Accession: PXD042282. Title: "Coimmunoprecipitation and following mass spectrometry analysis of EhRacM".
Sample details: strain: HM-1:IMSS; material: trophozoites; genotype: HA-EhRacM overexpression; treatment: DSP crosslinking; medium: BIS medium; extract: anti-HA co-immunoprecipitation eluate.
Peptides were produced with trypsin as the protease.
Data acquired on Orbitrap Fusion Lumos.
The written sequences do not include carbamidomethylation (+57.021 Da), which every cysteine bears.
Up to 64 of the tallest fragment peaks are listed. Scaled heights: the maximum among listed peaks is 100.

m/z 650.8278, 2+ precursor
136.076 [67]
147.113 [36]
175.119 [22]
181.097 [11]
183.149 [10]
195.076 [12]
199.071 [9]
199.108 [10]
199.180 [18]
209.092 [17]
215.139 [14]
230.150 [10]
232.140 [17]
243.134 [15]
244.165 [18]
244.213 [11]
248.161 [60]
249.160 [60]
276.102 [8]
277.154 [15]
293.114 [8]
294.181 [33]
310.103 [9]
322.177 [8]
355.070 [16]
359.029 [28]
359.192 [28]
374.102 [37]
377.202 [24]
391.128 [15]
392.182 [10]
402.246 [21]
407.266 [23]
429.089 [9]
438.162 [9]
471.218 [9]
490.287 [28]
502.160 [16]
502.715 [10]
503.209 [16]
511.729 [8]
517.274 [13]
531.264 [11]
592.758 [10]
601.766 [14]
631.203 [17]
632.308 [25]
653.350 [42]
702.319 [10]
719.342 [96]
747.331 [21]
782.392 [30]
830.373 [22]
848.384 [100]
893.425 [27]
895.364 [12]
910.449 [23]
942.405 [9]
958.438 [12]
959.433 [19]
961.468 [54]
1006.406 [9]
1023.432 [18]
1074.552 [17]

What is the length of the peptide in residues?
Length: 11 residues.

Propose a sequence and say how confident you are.
EPLLESTNNQR (near certain)

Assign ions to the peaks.
ion	m/z
y7	848.384
y6	719.342
y8	961.468
y5	632.308
y1	175.119
y7-18	830.373
y9	1074.552
b2-18	209.092
y4	531.264
y6-17	702.319
a2	199.108
b3-18	322.177
Looks chimeric with: EDM(ox)QEYLETK, 2+, precursor 651.28. Ions: y1 147.113, y2 248.161, y3 377.202, y4 490.287, y5 653.350, y6 782.392, y7 910.449